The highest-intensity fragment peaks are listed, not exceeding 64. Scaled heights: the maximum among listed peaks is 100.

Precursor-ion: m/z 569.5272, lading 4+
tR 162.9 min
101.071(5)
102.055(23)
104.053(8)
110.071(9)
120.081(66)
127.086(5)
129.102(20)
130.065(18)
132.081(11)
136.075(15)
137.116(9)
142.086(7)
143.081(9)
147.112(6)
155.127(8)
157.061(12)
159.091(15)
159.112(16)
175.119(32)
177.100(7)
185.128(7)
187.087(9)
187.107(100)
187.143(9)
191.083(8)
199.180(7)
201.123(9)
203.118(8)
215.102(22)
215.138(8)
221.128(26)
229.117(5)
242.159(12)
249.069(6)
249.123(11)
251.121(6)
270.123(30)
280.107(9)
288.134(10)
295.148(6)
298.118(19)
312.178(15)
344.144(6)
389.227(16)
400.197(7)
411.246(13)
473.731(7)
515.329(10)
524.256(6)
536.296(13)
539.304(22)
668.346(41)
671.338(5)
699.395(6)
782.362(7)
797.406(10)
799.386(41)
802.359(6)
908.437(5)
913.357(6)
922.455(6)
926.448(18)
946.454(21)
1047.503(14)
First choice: EWEN[Deamidated]NKEALLTFMEQVHR [0.45]; or EWENN[Deamidated]KEALLTFMEQVHR [0.45]; or something else [0.10]
Neutral mass: 2274.080 Da
Ion assignments under the best match: imm. Q = 101.071 | a1 = 102.055 | imm. M = 104.053 | imm. H = 110.071 | imm. F = 120.081 | imm. W = 159.091 | y1 = 175.119 | int(AL) = 185.128 | int(LT-CO) = 187.143 | int(LT) = 215.138 | int(TF-CO) = 221.128 | int(TF) = 249.123 | a2 = 288.134 | y2-NH3 = 295.148 | b2-H2O = 298.118 | y2 = 312.178 | y6^2+ = 400.197 | y3 = 411.246 | y7^2+ = 473.731 | y8^2+ = 524.256 | y4 = 539.304 | y5 = 668.346 | y6-NH3 = 782.362 | y6 = 799.386 | y7 = 946.454 | y8 = 1047.503

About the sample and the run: Biological source: Homo sapiens. Experimental condition: material: breast tumour tissue (FFPE) spiked with super-SILAC mix. Proteolytic enzyme: trypsin. How were the ions fragmented? By HCD.